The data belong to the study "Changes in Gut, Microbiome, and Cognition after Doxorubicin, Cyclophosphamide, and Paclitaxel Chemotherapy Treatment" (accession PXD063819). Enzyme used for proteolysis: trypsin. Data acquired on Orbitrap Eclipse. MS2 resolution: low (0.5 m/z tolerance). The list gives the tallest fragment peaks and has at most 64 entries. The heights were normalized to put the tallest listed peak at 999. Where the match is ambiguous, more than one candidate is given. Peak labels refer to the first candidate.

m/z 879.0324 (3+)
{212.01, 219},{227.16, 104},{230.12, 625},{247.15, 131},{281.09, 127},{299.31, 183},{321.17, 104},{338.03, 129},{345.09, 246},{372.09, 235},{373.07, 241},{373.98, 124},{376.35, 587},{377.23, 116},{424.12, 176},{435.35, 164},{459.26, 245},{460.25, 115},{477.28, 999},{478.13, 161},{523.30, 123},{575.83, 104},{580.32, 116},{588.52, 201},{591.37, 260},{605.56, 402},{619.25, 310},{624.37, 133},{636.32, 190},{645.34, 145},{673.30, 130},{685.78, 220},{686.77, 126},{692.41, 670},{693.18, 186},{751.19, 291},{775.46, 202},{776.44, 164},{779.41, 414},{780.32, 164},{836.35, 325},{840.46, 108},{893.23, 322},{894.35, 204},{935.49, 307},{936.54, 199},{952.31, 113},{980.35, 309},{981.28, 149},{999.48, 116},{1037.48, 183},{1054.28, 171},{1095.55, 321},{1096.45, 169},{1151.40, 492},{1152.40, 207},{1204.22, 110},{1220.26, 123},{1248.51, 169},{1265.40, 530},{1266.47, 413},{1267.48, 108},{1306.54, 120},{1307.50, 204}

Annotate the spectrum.
y1 +K(tmt) at 376.35 | y2 +T at 477.28 | y3 +Q at 605.56 | y4 +S at 692.41 | y6 +C(cam)M(ox) at 999.48 | y7++ +C(cam) at 580.32 | y9++ +PN at 685.78 | b1 +(tmt)-D at 345.09 | b3 +GG at 459.26 | b3++ at 230.12 | b4 +C(cam) at 619.25 | b5 +C(cam) at 779.41 | b6 +G at 836.35 | b7 +G at 893.23 | b8 +S at 980.35 | b9 +G at 1037.48 | b10 +N at 1151.40 | b11 +N at 1265.40 | b11-H2O++ at 624.37 | y1 13C at 377.23 | y2 13C at 478.13 | b5 13C at 780.32 | b7 13C at 894.35 | b8 13C at 981.28 | b10 13C at 1152.40 | b11 13C at 1266.47

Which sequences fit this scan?
1) (tmt)-DGGC(cam)C(cam)GGSGNNPNC(cam)C(cam)M(ox)SQTK(tmt) (very strong, 99%)

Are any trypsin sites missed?
No missed sites.

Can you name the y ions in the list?
y1, y2, y3, y4, y6, y7 and y9.

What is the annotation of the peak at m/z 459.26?
The m/z 459.26 peak is b3, meaning the first 3 residues (DGG), charge 1+.